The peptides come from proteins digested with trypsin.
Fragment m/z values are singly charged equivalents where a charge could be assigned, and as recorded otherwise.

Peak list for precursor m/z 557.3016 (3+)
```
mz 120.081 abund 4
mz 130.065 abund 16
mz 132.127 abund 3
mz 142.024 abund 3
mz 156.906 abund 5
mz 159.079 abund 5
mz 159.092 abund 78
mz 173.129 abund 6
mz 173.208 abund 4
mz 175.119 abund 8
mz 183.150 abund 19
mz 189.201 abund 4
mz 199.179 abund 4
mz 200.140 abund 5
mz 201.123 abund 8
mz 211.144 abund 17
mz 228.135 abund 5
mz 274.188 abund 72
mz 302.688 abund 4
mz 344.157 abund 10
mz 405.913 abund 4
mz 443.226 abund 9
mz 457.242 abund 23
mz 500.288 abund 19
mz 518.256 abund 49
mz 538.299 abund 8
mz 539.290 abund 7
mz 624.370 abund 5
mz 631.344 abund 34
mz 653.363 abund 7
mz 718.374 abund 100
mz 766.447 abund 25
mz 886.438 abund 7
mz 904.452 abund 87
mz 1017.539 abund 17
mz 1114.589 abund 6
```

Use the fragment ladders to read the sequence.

Precursor record: m/z 557.3016 | charge 3+ | neutral mass 1668.883 Da.

y-ion series, C-terminus onward, starting at 19.018 (water plus a proton):
y1 175.119: +156.101 = R
y2 274.188: +99.069 = V
y4 518.256: +244.068 = a mass that would fit D + E
y5 631.344: +113.088 = L/I
y6 718.374: +87.030 = S
y7 904.452: +186.078 = W
y8 1017.539: +113.087 = L/I
y9 1114.589: +97.050 = P
Last y -> MH+ (whole peptide): 555.30 = a stretch of undetermined residues

For the b series, read from the N-terminus and start from a proton (1.007):
b2 201.123: +200.116 = a mass that would fit L/I + S, or T + V
b4 457.242: +256.119 = possibly Q + Q
b6 653.363: +196.121 = a mass that would fit P + V
b7 766.447: +113.084 = L/I

Joining the ladders at b 457.242 and y 1114.589: 99.07 = V

Combined: [200.116 Da][256.119 Da]VPLWSL[244.068 Da]VR. These steps give only the mass of each gap. Any L could be I.

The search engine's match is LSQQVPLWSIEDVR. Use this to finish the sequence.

LS weighs 200.116, for the gap of 200.116.
QQ weighs 256.117, for the gap of 256.119.
ED weighs 244.070, for the gap of 244.068.
The whole peptide comes to 1668.884 Da, against 1668.883 measured.

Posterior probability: 99%
Annotated peaks: 718.37 y6, 904.45 y7, 159.09 W immonium, 274.19 y2, 518.26 y4, 631.34 y5, 766.45 b7, 457.24 b4, 183.15 int. PL-CO, 500.29 int. LWSI, 1017.54 y8, 211.14 int. PL, 344.16 int. SQQ, 443.23 int. SQQV, 201.12 b2, 175.12 y1, 538.30 b5-H2O, 653.36 b6, 886.44 y7-H2O, 173.13 a2, 1114.59 y9, 200.14 int. QV-CO, 228.14 int. QV